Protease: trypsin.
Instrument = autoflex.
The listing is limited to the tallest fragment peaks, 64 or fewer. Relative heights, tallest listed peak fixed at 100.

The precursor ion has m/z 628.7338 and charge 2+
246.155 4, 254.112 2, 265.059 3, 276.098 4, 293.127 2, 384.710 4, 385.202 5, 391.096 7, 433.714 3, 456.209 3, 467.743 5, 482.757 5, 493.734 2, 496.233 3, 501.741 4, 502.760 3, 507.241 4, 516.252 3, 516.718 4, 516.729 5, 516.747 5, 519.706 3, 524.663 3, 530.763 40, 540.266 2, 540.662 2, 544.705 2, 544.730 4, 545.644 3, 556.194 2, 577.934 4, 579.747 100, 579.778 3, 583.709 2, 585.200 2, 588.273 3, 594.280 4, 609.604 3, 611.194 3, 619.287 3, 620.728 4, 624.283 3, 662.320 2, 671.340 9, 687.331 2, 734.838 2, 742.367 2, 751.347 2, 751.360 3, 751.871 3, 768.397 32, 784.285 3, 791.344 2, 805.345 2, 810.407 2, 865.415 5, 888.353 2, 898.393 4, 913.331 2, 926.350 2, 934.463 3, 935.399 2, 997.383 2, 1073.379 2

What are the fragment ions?
precursor-H3PO4(2+) 579.747; y7 768.397; y6 671.340; b4-H3PO4 391.096; y9-H3PO4(2+) 467.743; y9(2+) 516.729; y7(2+) 384.710; y2 246.155; y9-H3PO4 934.463; int. S(+79.97)P 265.059; y7-NH3 751.360; b6-H3PO4 585.200; b9-H3PO4 913.331; y8 935.399

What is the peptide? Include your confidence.
GS(+79.97)PS(+79.97)PPQAEAR
Certainty: high, 99%

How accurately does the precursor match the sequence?
Since the calculated m/z is 628.7391, the error works out to -8.4 ppm.

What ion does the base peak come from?
It is precursor-H3PO4(2+) at m/z 579.747: the whole peptide after loss of phosphoric acid.

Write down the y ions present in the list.
y2, y6, y7, y8 and y9.

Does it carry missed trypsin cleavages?
No missed cleavages.